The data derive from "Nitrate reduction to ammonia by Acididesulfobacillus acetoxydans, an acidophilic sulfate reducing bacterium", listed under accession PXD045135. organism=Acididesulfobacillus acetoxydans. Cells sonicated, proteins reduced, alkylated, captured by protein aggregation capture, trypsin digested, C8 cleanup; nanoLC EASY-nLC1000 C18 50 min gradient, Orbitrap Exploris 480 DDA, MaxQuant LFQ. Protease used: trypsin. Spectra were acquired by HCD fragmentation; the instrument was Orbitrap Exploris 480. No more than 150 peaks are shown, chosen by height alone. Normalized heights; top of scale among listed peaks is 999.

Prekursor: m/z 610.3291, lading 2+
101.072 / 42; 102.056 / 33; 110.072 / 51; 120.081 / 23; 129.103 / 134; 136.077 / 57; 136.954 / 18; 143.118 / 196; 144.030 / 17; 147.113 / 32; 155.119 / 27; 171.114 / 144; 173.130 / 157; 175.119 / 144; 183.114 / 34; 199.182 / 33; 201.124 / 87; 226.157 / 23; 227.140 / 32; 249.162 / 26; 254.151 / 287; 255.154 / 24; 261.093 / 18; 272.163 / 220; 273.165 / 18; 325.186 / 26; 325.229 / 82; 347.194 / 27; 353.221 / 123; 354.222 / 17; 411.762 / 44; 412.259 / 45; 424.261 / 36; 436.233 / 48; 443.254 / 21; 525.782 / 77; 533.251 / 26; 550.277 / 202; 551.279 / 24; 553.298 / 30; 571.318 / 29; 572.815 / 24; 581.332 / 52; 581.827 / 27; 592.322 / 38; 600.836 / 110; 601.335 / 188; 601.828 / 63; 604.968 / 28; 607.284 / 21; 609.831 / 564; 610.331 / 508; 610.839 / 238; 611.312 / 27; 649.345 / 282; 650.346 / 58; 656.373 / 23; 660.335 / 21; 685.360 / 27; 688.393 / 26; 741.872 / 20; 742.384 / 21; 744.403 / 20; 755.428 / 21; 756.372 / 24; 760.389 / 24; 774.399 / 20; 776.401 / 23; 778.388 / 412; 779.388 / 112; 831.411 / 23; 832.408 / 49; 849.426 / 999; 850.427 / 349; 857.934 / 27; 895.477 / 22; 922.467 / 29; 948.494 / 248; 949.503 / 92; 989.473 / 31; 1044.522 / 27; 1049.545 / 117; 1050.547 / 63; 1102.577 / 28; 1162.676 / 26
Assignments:
102.056,imm E
120.081,imm F
143.118,a2
171.114,b2
173.130,int. TV-CO
175.119,y1
183.114,int. TV-H2O
201.124,int. TV
254.151,b3-H2O
255.154,b3-H2O isotope
272.163,b3
273.165,b3 isotope
353.221,b4-H2O
354.222,b4-H2O isotope
424.261,b5-H2O
436.233,y4
533.251,y5-NH3
550.277,y5
551.279,y5 isotope
553.298,b6-H2O
571.318,b6
572.815,y11-H2O++
610.331,precursor++
649.345,y6
650.346,y6 isotope
778.388,y7
779.388,y7 isotope
831.411,y8-H2O
832.408,y8-NH3
849.426,y8
850.427,y8 isotope
948.494,y9
949.503,y9 isotope
1049.545,y10
1050.547,y10 isotope
Putative peptide: GLTVAEVNGGFR
Certainty: confident, 99%
Alternative assignments: n/a
Chemical formula: C53H86N16O17; Calculated mass: 1218.6357 Da; Explained intensity: 66%; Source protein: Segregation and condensation protein B (scpB, A0A8S0WGP9); Residues: 55-66; Precursor neutral mass: 1218.644 Da; Order taken from the database: G1-L2, G9-F11